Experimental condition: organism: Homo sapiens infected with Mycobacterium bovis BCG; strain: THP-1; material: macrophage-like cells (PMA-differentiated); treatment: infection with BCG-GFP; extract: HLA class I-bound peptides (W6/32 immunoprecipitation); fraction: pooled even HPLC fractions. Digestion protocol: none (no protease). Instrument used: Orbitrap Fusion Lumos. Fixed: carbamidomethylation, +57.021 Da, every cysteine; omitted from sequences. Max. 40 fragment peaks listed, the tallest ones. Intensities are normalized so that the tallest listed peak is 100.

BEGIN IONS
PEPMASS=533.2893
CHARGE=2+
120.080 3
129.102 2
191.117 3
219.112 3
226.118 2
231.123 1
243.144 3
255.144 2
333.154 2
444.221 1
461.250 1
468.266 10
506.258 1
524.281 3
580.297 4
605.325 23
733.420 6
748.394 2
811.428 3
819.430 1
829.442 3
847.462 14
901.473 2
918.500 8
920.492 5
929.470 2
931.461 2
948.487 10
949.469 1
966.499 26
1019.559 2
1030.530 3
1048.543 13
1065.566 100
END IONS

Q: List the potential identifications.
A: FANKHGRHV
Confidence: 0.99
Alternative assignments: none found

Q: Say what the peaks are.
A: 120.080 Imm-F; 191.117 a2; 219.112 b2; 255.144 y2; 333.154 b3; 444.221 b4-NH3; 461.250 b4; 468.266 y4; 524.281 precursor-H2O 2+; 580.297 b5-H2O; 605.325 y5; 733.420 y6; 811.428 b7; 847.462 y7; 901.473 y8-NH3; 918.500 y8; 920.492 a8; 931.461 b8-NH3; 948.487 b8; 1065.566 precursor

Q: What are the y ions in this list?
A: y2, y4, y5, y6, y7 and y8.

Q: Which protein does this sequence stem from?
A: Myomegalin (PDE4DIP, Q5VU43, Homo sapiens), residues 2172 to 2180.

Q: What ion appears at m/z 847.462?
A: The ion observed at m/z 847.462 is y7. It represents the last 7 residues (NKHGRHV), charge 1+.

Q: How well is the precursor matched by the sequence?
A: m/z (calc) = 533.2887; error = +1.2 ppm.